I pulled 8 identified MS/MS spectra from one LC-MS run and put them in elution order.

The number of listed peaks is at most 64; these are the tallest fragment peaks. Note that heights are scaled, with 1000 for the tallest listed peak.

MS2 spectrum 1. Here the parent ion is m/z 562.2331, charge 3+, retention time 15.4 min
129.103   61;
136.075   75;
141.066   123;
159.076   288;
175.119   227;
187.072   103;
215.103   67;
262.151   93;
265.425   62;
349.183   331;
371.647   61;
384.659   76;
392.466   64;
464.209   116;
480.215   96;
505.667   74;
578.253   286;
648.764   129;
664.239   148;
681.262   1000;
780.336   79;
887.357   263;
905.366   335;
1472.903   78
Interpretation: GETTHYDTVCNDSSR (confidence 90%)
From protein: 6,7-dimethyl-8-ribityllumazine synthase (ribH, A1B2B0)
Interpreted peaks: 136.08 (Imm-Y) | 159.08 (a2+) | 175.12 (y1+) | 187.07 (b2+) | 262.15 (y2+) | 349.18 (y3+) | 464.21 (y4+) | 578.25 (y5+) | 648.76 (y11++) | 664.24 (y6-NH3+) | 681.26 (y6+) | 780.34 (y7+) | 887.36 (b8-H2O+) | 905.37 (b8+)

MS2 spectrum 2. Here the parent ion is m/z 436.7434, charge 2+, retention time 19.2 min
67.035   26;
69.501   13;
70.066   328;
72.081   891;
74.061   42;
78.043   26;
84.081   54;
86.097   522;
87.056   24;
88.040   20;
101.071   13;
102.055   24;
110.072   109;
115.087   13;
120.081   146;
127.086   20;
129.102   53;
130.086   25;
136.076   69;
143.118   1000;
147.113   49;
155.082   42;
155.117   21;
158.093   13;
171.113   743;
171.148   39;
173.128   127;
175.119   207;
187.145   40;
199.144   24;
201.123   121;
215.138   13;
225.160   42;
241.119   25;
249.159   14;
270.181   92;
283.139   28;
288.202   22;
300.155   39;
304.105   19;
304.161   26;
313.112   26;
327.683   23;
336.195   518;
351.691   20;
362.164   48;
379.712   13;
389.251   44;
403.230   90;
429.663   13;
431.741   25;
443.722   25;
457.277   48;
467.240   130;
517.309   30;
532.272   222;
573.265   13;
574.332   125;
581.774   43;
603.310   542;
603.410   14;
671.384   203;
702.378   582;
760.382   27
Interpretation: AVVAEVER (confidence 99%)
Calculated mass: 871.4763 Da | Mass error: -4.7 ppm | Matched intensity: 57% | From protein: Histidinol dehydrogenase (hisD, A1B3F7) | Order not fixed by the main ion series: A1-V2
Interpreted peaks: 72.08 (Imm-V) | 102.06 (Imm-E) | 143.12 (a2+) | 158.09 (y1-NH3+) | 171.11 (b2+) | 171.15 (internal VV-CO) | 175.12 (y1+) | 199.14 (internal VV) | 270.18 (b3+) | 300.16 (internal VAE) | 304.16 (y2+) | 351.69 (y6++) | 403.23 (y3+) | 532.27 (y4+) | 603.31 (y5+) | 702.38 (y6+)
Likely also present: LSPGQTIR [z=2] - 201.12 (b2+) | 288.20 (y2+) | 389.25 (y3+) | 517.31 (y4+) | 574.33 (y5+) | 671.38 (y6+)

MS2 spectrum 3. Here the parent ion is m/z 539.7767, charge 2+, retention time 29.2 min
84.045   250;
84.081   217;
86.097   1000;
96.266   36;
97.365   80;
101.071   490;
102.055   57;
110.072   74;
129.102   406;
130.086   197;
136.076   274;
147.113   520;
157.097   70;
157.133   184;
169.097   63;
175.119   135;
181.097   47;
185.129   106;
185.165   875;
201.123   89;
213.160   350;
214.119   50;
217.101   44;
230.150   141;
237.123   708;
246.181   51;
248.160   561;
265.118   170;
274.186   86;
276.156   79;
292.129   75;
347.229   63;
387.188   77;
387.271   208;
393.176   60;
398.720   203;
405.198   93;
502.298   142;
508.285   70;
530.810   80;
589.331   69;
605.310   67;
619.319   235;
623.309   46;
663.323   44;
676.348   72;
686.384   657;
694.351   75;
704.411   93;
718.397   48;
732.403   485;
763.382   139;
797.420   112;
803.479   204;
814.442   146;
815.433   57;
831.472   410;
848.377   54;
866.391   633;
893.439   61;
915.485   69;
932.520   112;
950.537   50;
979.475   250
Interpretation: VLCSASIEEK (confidence 90%)
From protein: Ribonuclease PH (rph, A1AXY3)
Interpreted peaks: 84.05 (Imm-E-H2O) | 84.08 (Imm-K-NH3) | 86.10 (Imm-L/I) | 102.06 (Imm-E) | 129.10 (y1-H2O+) | 130.09 (y1-NH3+) | 147.11 (y1+) | 185.17 (a2+) | 213.16 (b2+) | 276.16 (y2+) | 387.19 (y3-H2O+) | 405.20 (y3+) | 605.31 (y5+) | 676.35 (y6+) | 763.38 (y7+) | 848.38 (y8-H2O+) | 866.39 (y8+) | 979.48 (y9+)

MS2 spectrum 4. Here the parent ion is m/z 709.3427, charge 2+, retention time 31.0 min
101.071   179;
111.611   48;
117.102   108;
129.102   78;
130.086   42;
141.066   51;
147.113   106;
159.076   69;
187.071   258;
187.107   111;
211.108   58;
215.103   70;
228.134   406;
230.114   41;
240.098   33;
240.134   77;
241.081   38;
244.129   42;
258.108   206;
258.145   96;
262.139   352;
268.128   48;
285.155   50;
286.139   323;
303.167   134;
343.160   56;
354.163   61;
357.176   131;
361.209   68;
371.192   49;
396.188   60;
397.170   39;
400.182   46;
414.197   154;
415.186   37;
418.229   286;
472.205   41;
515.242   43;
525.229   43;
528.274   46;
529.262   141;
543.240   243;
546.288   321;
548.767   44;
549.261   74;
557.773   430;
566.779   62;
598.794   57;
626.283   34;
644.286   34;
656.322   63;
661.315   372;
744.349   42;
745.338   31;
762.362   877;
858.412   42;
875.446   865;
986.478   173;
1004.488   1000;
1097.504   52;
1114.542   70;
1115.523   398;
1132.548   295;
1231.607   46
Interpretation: ADVQELTDQGVDK (confidence 99%)
Calculated mass: 1416.6733 Da | Mass error: -1.7 ppm | Matched intensity: 91% | From protein: 5'-Nucleotidase domain protein (Pden_2882, A1B622) | Order not fixed by the main ion series: A1-D2
Interpreted peaks: 101.07 (Imm-Q) | 129.10 (y1-H2O+) | 130.09 (y1-NH3+) | 147.11 (y1+) | 159.08 (a2+) | 187.07 (b2+) | 187.11 (internal DV-CO) | 215.10 (internal DV) | 228.13 (internal VQ) | 230.11 (internal QE-CO) | 240.10 (internal QE-H2O) | 244.13 (y2-H2O+) | 258.11 (internal QE) | 258.15 (a3+) | 262.14 (y2+) | 268.13 (b3-H2O+) | 285.16 (internal QGV) | 286.14 (b3+) | 343.16 (internal DVQ) | 357.18 (internal VQE) | 361.21 (y3+) | 371.19 (internal QEL) | 396.19 (b4-H2O+) | 397.17 (b4-NH3+) | 400.18 (internal DQGV) | 414.20 (b4+) | 418.23 (y4+) | 472.21 (internal DVQE) | 515.24 (a5+) | 525.23 (b5-H2O+) | 528.27 (y5-H2O+) | 529.26 (y5-NH3+) | 543.24 (b5+) | 546.29 (y5+) | 557.77 (y10-H2O++) | 566.78 (y10++) | 644.29 (y6-NH3+) | 656.32 (b6+) | 661.32 (y6+) | 744.35 (y7-H2O+) | 745.34 (y7-NH3+) | 762.36 (y7+) | 858.41 (y8-NH3+) | 875.45 (y8+) | 986.48 (y9-H2O+) | 1004.49 (y9+) | 1114.54 (y10-H2O+) | 1115.52 (y10-NH3+) | 1132.55 (y10+) | 1231.61 (y11+)

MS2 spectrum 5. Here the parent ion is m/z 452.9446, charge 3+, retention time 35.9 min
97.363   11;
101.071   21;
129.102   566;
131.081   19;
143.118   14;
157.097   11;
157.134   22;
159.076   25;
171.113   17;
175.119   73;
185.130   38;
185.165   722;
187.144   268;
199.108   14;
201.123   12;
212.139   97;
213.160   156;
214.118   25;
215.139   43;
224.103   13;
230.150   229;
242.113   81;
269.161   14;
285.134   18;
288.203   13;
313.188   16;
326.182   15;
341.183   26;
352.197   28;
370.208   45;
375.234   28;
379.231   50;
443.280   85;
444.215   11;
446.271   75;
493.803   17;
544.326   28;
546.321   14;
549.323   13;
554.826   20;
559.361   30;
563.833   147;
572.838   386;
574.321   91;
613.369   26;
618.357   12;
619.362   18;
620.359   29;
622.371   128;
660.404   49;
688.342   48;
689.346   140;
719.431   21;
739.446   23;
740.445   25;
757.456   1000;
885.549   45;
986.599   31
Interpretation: LVGTTKPTIASIR (confidence 99%)
Calculated mass: 1355.8136 Da | Mass error: -1.2 ppm | Matched intensity: 85% | From protein: DUF1013 domain-containing protein (Pden_2258, A1B4A6) | Order not fixed by the main ion series: none
Interpreted peaks: 129.10 (internal VG-CO) | 131.08 (internal GT-CO) | 157.10 (internal VG) | 157.13 (internal IA-CO) | 159.08 (internal GT) | 171.11 (internal PT-CO) | 175.12 (y1+) | 185.13 (internal IA) | 185.17 (a2+) | 187.14 (internal TI-CO) | 199.11 (internal PT) | 201.12 (internal SI) | 212.14 (internal TK-H2O) | 213.16 (b2+) | 215.14 (internal TI) | 230.15 (internal TK) | 288.20 (y2+) | 375.23 (y3+) | 379.23 (y7++) | 443.28 (y8++) | 446.27 (y4+) | 493.80 (y9++) | 544.33 (y10++) | 559.36 (y5+) | 563.83 (y11-H2O++) | 572.84 (y11++) | 613.37 (y12-H2O++) | 622.37 (y12++) | 660.40 (y6+) | 739.45 (y7-H2O+) | 757.46 (y7+) | 885.55 (y8+) | 986.60 (y9+)

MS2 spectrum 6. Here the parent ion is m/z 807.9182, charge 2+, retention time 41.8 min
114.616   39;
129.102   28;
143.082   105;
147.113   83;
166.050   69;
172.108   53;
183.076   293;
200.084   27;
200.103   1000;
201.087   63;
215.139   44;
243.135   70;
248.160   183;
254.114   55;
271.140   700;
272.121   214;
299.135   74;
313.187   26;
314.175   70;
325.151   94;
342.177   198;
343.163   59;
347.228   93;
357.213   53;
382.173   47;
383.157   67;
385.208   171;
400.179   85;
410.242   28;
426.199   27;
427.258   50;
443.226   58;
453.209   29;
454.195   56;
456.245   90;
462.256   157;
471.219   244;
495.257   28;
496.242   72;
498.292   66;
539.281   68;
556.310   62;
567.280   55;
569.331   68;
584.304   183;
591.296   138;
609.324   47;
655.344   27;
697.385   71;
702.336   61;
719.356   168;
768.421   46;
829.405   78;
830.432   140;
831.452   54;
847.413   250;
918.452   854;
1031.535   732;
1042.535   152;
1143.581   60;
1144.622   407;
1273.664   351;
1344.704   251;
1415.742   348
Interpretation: AQAAEILAQQEDVTK (confidence 99%)
Calculated mass: 1613.8261 Da | Mass error: -2.6 ppm | Matched intensity: 82% | From protein: Capsule polysaccharide biosynthesis (Pden_3555, A1B7Y1) | Order not fixed by the main ion series: A1-Q2
Interpreted peaks: 129.10 (y1-H2O+) | 143.08 (internal AA) | 147.11 (y1+) | 172.11 (a2+) | 183.08 (b2-NH3+) | 200.10 (b2+) | 201.09 (internal AE) | 215.14 (internal EI-CO) | 243.14 (internal EI) | 248.16 (y2+) | 254.11 (b3-NH3+) | 271.14 (b3+) | 313.19 (internal LAQ) | 325.15 (b4-NH3+) | 342.18 (b4+) | 347.23 (y3+) | 385.21 (internal AAEI) | 400.18 (internal QAAE) | 443.23 (a5+) | 453.21 (b5-H2O+) | 454.20 (b5-NH3+) | 462.26 (y4+) | 471.22 (b5+) | 556.31 (a6+) | 567.28 (b6-NH3+) | 584.30 (b6+) | 591.30 (y5+) | 697.39 (b7+) | 702.34 (y6-NH3+) | 719.36 (y6+) | 768.42 (b8+) | 829.41 (y7-H2O+) | 847.41 (y7+) | 918.45 (y8+) | 1031.54 (y9+) | 1144.62 (y10+) | 1273.66 (y11+) | 1344.70 (y12+) | 1415.74 (y13+)

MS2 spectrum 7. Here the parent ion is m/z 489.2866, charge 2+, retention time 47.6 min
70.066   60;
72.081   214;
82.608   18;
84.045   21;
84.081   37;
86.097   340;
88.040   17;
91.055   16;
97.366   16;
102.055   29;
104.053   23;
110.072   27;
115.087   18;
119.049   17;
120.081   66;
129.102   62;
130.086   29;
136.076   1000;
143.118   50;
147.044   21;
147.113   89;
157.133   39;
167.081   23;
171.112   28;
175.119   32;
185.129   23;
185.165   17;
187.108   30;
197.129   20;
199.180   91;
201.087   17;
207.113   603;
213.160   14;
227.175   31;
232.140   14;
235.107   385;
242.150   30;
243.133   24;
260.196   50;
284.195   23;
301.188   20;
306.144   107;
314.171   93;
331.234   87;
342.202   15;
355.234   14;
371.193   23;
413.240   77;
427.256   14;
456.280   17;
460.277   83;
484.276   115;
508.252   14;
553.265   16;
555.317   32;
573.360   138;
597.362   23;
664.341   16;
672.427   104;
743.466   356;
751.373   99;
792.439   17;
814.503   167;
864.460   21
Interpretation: YAAVIEAIK (confidence 99%)
Calculated mass: 976.5593 Da | Mass error: -0.7 ppm | Matched intensity: 82% | From protein: Protein translocase subunit SecA (secA, A1B592) | Order not fixed by the main ion series: none
Interpreted peaks: 72.08 (Imm-V) | 84.05 (Imm-E-H2O) | 84.08 (Imm-K-NH3) | 86.10 (Imm-L/I) | 102.06 (Imm-E) | 129.10 (y1-H2O+) | 130.09 (y1-NH3+) | 136.08 (Imm-Y) | 143.12 (internal AV-CO) | 147.11 (y1+) | 157.13 (internal AI-CO) | 171.11 (internal AV) | 185.13 (internal AI) | 185.17 (internal VI-CO) | 201.09 (internal EA) | 207.11 (a2+) | 213.16 (internal VI) | 235.11 (b2+) | 242.15 (internal AAV) | 243.13 (internal IE) | 260.20 (y2+) | 284.20 (internal AVI) | 306.14 (b3+) | 314.17 (internal IEA) | 331.23 (y3+) | 342.20 (internal VIE) | 355.23 (internal AAVI) | 413.24 (internal AVIE) | 427.26 (internal IEAI) | 460.28 (y4+) | 573.36 (y5+) | 672.43 (y6+) | 743.47 (y7+) | 814.50 (y8+)
Likely also present: ILSGVFEGR [z=2] - 175.12 (y1+) | 227.18 (b2+) | 232.14 (y2+) | 508.25 (y4+) | 664.34 (y6+) | 751.37 (y7+) | 864.46 (y8+)

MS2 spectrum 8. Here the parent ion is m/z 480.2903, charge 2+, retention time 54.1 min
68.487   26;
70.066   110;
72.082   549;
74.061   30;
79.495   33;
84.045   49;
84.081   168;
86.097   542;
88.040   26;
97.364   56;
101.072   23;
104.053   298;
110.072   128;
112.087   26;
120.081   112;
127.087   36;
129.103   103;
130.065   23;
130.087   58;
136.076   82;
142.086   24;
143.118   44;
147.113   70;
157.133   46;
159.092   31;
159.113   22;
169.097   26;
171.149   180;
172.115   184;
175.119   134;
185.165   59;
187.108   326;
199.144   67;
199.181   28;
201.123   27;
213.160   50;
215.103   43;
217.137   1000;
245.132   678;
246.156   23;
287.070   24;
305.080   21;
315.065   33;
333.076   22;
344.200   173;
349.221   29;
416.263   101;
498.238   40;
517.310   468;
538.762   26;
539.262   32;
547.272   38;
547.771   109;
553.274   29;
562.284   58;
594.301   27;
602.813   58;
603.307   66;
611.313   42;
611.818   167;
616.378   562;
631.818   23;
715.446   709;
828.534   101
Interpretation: MLVVTGLAR (confidence 99%)
Calculated mass: 958.5634 Da | Mass error: +2.8 ppm | Matched intensity: 68% | From protein: Lipoprotein (Pden_4100, A1B9H2) | Order not fixed by the main ion series: G6-L7
Interpreted peaks: 72.08 (Imm-V) | 74.06 (Imm-T) | 86.10 (Imm-L/I) | 104.05 (Imm-M) | 112.09 (Imm-R-NH3) | 171.15 (internal VV-CO) | 175.12 (y1+) | 185.17 (internal LV-CO) | 199.14 (internal VV) | 201.12 (internal VT) | 213.16 (internal LV) | 217.14 (a2+) | 245.13 (b2+) | 246.16 (y2+) | 344.20 (b3+) | 349.22 (y7-H2O++) | 416.26 (y4+) | 517.31 (y5+) | 616.38 (y6+) | 715.45 (y7+) | 828.53 (y8+)

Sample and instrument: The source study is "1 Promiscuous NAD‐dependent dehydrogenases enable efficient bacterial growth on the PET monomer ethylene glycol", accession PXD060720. The sample was taken from Paracoccus denitrificans SD1. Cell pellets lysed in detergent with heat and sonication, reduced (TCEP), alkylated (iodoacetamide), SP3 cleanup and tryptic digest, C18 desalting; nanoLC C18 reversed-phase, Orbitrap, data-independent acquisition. The sample: material: cells. The digest was prepared with trypsin. Recorded with HCD fragmentation (instrument: Orbitrap Exploris 480).